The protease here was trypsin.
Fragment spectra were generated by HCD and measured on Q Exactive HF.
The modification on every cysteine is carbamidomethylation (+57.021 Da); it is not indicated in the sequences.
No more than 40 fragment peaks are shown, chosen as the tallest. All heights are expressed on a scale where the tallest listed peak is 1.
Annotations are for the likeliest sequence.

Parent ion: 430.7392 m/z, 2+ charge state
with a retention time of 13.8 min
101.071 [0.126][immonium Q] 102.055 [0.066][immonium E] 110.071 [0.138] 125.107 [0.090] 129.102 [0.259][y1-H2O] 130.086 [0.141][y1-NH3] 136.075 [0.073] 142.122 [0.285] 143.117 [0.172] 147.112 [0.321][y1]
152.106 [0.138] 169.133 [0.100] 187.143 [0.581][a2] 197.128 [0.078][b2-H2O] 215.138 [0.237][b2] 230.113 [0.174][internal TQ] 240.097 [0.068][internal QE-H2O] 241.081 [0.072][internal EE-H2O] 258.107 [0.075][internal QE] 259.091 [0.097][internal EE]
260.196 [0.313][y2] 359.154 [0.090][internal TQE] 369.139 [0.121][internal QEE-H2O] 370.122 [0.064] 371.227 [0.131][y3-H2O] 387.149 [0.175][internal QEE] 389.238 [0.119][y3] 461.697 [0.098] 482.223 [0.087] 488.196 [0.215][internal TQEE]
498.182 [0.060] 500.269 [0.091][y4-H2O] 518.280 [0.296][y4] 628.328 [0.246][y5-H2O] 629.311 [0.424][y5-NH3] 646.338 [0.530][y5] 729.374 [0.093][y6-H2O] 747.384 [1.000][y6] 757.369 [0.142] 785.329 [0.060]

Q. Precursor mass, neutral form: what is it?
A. Neutral mass = 2 × (m/z − 1.00728) = 859.464 Da.

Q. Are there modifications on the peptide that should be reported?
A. None.

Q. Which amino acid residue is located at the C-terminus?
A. Residue: lysine (K).

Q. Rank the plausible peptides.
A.
1. LTQEEIK - 99%

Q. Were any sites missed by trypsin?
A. It has none.

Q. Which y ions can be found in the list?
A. y1, y2, y3, y4, y5 and y6.

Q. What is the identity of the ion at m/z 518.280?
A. That's y4 at m/z 518.280, in other words the last 4 residues (EEIK), charge 1+.